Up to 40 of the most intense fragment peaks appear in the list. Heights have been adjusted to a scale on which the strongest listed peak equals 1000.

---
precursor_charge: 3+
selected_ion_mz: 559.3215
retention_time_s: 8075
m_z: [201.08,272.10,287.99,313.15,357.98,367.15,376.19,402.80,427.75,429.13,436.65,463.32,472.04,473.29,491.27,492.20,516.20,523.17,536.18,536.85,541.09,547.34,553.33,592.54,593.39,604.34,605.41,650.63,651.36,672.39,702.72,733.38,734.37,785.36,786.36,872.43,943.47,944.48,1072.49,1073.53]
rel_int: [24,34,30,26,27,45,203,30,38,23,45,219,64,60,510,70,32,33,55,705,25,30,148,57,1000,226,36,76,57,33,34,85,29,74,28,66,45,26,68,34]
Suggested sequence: [TMT6plex]-ELAELSAELDK[TMT6plex], probability 99%
Mods: a TMT 6/10/11-plex tag on the N-terminus and a TMT 6/10/11-plex tag on K11
Formula: C68[13C]8H128N14[15N]2O25
Monoisotopic mass: 1674.9446 Da
Mass error: -1.1 ppm
Share of listed intensity explained: 84%
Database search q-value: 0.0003
Species: Homo sapiens
Precursor neutral mass: 1674.943 Da
Residues whose order the peaks leave open: E1-E4
Fragment annotation: y4(2+) 367.15; y1 376.19; y5(2+) 402.80; b6-18(2+) 427.75; b6(2+) 436.65; b7-18(2+) 463.32; y2 491.27; y2 isotope 492.20; b8(2+) 536.85; prec-18(3+) 553.33; b9(2+) 593.39; y3 604.34; y3 isotope 605.41; b4 672.39; y4 733.38; y4 isotope 734.37; b5 785.36; b6 872.43; b7 943.47; b7 isotope 944.48; b8 1072.49; b8 isotope 1073.53

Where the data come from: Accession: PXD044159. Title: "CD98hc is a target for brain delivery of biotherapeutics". Species sampled: Homo sapiens. Digestion was done with trypsin. Fragmentation by CID; spectra measured on Orbitrap Fusion. Fragment tolerance: 0.5 m/z.